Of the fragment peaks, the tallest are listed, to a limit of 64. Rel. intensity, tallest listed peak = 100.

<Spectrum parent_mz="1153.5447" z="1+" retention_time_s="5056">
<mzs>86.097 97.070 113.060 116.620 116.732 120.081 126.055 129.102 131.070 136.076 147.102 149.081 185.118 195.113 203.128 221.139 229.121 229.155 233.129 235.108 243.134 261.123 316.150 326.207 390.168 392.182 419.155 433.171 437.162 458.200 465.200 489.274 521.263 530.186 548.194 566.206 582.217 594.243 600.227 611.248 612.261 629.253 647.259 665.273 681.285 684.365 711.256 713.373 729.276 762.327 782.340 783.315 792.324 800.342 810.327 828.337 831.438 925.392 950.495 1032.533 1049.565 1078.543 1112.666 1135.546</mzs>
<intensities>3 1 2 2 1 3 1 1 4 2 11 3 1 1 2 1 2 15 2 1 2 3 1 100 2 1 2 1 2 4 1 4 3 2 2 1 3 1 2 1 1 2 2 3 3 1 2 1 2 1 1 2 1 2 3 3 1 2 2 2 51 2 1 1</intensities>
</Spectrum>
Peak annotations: 326.207 -> y3; 229.155 -> y2; 489.274 -> y4; 261.123 -> internal YP; 810.327 -> b7-H2O; 86.097 -> L/I immonium; 665.273 -> b6; 828.337 -> b7; 120.081 -> F immonium; 136.076 -> Y immonium; 800.342 -> a7; 925.392 -> b8; 229.121 -> b2; 233.129 -> internal YP-CO; 647.259 -> b6-H2O; 316.150 -> b3; 195.113 -> internal PP; 235.108 -> internal SF; 1135.546 -> p-H2O
Peptide candidates:
1) VESFSDYPPL, high
Modifications: none; Calculated mass: 1152.5339 Da; Precursor mass error: +3.0 ppm; Matched intensity: 53%; Bond coverage: 5 of 9; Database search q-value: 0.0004; Observed mass: 1152.537 Da

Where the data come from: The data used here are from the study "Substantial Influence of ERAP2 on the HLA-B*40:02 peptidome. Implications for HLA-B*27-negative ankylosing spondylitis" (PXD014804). Origin (species): Homo sapiens. No protease step here; the peptides were measured undigested. Acquisition: HCD on Q Exactive.